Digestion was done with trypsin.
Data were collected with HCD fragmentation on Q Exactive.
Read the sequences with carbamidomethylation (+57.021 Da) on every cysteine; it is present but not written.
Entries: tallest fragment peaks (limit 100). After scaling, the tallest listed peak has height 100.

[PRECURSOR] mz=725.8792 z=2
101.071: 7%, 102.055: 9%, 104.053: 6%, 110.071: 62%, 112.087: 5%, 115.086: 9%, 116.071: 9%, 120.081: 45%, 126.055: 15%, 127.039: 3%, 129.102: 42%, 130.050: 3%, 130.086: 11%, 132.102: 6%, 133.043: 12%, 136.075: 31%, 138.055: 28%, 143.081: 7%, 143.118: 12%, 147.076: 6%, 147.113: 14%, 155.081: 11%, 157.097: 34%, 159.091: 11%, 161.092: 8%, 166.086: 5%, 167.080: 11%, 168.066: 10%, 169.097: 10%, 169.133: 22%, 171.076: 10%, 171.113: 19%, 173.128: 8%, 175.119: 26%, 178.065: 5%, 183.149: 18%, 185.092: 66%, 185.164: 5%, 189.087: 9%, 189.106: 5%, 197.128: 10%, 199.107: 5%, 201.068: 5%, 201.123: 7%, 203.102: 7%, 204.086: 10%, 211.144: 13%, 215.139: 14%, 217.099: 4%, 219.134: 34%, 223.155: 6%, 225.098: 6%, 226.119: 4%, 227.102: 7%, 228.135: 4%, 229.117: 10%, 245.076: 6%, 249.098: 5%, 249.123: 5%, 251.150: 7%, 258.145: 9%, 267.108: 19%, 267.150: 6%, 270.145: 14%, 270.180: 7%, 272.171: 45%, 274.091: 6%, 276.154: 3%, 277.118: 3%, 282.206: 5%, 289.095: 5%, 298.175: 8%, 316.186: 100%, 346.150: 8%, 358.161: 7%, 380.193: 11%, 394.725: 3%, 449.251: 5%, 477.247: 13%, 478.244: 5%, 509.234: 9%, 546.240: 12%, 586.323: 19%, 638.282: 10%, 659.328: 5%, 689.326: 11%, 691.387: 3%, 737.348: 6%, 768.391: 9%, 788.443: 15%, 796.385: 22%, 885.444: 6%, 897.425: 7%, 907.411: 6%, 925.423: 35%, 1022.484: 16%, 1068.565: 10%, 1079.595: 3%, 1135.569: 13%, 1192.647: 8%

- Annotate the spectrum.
  102.06,imm. E
110.07,imm. H
132.10,y1
161.09,a2
171.08,b2-H2O
189.09,b2
201.12,y2-H2O
219.13,y2
270.15,b3-H2O
298.18,y3-H2O
316.19,y3
358.16,internal VEE
380.19,internal ELH
477.25,internal LHEP
509.23,internal EELH
546.24,b5
659.33,b6
768.39,a7
796.39,b7
897.43,a8
907.41,b8-H2O
925.42,b8
1022.48,b9
1135.57,b10

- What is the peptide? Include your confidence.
  STVEELHEPIPSL (very high, 99%)

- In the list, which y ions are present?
  y1, y2 and y3.

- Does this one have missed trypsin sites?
  Zero.

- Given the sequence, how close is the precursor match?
  The theoretical m/z is 725.8748, which gives an error of +6.0 ppm.